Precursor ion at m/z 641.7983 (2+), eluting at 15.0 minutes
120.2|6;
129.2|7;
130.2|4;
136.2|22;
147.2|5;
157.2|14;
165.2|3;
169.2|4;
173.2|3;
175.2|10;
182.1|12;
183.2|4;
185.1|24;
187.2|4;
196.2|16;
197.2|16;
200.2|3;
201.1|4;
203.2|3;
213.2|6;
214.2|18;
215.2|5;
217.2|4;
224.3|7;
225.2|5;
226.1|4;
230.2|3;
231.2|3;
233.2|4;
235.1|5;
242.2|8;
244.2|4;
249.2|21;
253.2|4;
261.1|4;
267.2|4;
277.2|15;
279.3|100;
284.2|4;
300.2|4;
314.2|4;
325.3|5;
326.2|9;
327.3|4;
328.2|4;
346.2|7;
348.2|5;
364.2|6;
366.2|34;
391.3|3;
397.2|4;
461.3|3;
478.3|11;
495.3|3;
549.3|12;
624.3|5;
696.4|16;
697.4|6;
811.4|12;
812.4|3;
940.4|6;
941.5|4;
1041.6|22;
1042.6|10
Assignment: QLTEDFASSER (99%)
Share of listed intensity explained: 31%
Bond coverage: 8 of 10
Cleavage: one end was not made by the enzyme
Matched peaks:
m/z 175.2: y1
m/z 391.3: y3
m/z 478.3: y4
m/z 549.3: y5
m/z 696.4: y6
m/z 811.4: y7
m/z 940.4: y8
m/z 1041.6: y9
m/z 242.2: b2
m/z 157.2: y1-H2O
m/z 461.3: y4-NH3
m/z 224.3: b2-H2O
m/z 325.3: b3-H2O
m/z 326.2: b3-NH3
m/z 214.2: a2
m/z 120.2: F immonium
m/z 697.4: y6 iso1
m/z 812.4: y7 iso1
m/z 941.5: y8 iso1
m/z 1042.6: y9 iso1

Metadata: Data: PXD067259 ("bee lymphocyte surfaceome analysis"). The specimen is from Apis mellifera. Digestion: trypsin. Acquisition: HCD on Orbitrap Exploris 240. Fragment masses are of low resolution, good to about 0.5 m/z.